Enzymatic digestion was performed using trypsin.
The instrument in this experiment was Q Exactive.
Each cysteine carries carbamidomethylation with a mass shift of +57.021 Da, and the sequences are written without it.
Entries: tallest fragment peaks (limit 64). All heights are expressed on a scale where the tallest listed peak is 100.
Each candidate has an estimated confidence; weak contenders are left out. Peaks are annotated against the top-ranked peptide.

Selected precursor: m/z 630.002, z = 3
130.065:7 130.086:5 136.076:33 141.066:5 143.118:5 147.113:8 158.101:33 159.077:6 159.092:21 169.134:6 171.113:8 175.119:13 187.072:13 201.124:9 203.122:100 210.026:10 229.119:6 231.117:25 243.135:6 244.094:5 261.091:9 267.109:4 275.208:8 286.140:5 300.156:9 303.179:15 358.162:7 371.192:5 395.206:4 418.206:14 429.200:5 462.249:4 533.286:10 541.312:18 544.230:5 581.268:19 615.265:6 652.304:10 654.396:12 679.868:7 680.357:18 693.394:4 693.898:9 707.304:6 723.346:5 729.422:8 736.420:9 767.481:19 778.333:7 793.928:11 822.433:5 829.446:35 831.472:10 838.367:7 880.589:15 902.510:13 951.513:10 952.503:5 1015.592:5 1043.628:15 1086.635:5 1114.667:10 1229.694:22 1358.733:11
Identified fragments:
147.113  y1 +K
275.208  y2 +K
541.312  y4 +HE
654.396  y5 +L
767.481  y6 +L
1043.628  y8 +YI
1114.667  y9 +A
1229.694  y10 +D
1358.733  y11 +E
679.868  y11++
736.420  y12++ +L
793.928  y13++ +D
829.446  y14++ +A
231.117  b2 +MV
130.086  y1-NH3
203.122  a2
143.118  int(VA-CO)
159.077  int(AD-CO)
171.113  int(VA)
187.072  int(AD)
201.124  int(DL-CO)
229.119  int(DL)
243.135  int(LE)
267.109  int(HE)
286.140  int(VAD)
300.156  int(ADL)
358.162  int(DLE)
395.206  int(HEK)
429.200  int(ADLE)
136.076  Imm-Y
Candidates, best first:
1. MVADLEDAYILLHEKK	0.99
PTMs: none
Observed mass: 1886.984 Da
Stretches of unproven order: M1-V2, Y9-I10, H13-E14